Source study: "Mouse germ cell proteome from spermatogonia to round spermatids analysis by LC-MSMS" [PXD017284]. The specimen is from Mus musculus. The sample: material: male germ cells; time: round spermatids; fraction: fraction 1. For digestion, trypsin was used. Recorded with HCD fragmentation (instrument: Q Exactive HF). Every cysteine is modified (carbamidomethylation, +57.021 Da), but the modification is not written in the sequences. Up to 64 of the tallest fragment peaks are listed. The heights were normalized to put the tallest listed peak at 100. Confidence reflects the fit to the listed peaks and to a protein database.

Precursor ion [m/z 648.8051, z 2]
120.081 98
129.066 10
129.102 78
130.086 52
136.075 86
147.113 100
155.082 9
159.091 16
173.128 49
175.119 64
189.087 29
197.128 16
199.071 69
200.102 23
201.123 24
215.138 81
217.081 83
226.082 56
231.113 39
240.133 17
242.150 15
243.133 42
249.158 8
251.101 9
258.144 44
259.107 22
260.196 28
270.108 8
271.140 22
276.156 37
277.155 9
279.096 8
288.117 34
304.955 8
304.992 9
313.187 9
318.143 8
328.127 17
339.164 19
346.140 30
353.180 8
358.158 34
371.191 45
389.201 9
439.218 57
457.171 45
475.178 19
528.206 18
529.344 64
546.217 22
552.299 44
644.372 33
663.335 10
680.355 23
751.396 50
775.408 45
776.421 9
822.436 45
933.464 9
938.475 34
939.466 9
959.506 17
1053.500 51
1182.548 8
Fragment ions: 147.113 [y1], 120.081 [imm. F], 136.075 [imm. Y], 217.081 [SE internal], 129.102 [y1-H2O], 199.071 [SE-H2O internal], 439.218 [y3], 130.086 [y1-NH3], 751.396 [y6], 457.171 [b4-H2O], 822.436 [y7], 552.299 [y4], 258.144 [y2-H2O], 231.113 [a2], 276.156 [y2], 288.117 [SEA internal], 346.140 [b3], 189.087 [SE-CO internal], 200.102 [AQ internal], 680.355 [y5], 259.107 [b2], 546.217 [b5], 271.140 [AAQ internal], 475.178 [b4], 528.206 [b5-H2O], 328.127 [b3-H2O], 242.150 [QL internal], 663.335 [y5-NH3], 313.187 [AQL internal], 277.155 [LY internal], 933.464 [y8-H2O], 249.158 [LY-CO internal], 318.143 [a3], 270.108 [SEA-H2O internal]
Peptide call: (pyro)-QFSEAAQLYEK
Conf.: 0.99
Molecular formula: C59H85N13O20 | Protein's organism: Mus musculus | Precursor neutral mass: 1295.596 Da | Residues whose order the peaks leave open: Q1-F2